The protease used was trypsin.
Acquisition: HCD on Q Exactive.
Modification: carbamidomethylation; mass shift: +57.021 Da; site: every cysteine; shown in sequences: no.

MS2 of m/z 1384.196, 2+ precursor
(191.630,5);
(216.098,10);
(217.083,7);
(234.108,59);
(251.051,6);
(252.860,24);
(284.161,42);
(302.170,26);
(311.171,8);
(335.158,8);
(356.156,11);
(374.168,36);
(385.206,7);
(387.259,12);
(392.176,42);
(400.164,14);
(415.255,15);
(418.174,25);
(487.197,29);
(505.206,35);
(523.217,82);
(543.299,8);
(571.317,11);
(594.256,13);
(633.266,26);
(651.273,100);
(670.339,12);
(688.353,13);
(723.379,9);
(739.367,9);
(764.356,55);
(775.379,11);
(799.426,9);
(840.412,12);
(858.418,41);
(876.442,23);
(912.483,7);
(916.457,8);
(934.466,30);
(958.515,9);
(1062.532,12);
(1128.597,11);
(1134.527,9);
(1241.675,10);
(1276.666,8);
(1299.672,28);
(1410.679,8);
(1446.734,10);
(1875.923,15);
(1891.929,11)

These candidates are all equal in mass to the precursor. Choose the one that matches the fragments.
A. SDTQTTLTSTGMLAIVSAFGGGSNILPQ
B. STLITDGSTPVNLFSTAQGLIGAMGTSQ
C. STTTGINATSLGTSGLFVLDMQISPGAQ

Which one? B, STLITDGSTPVNLFSTAQGLIGAMGTSQ.

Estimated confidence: 99%
Assignments:
m/z 234.108: y2
m/z 335.158: y3
m/z 392.176: y4
m/z 523.217: y5
m/z 594.256: y6
m/z 651.273: y7
m/z 764.356: y8
m/z 934.466: y10
m/z 1062.532: y11
m/z 1891.929: y19
m/z 302.170: b3
m/z 415.255: b4
m/z 688.353: b7
m/z 775.379: b8
m/z 876.442: b9
m/z 1299.672: b13
m/z 1446.734: b14
m/z 216.098: y2-H2O
m/z 217.083: y2-NH3
m/z 374.168: y4-H2O
m/z 505.206: y5-H2O
m/z 633.266: y7-H2O
m/z 916.457: y10-H2O
m/z 284.161: b3-H2O
m/z 670.339: b7-H2O
m/z 858.418: b9-H2O
m/z 387.259: a4
m/z 311.171: internal PVN
m/z 385.206: internal STPV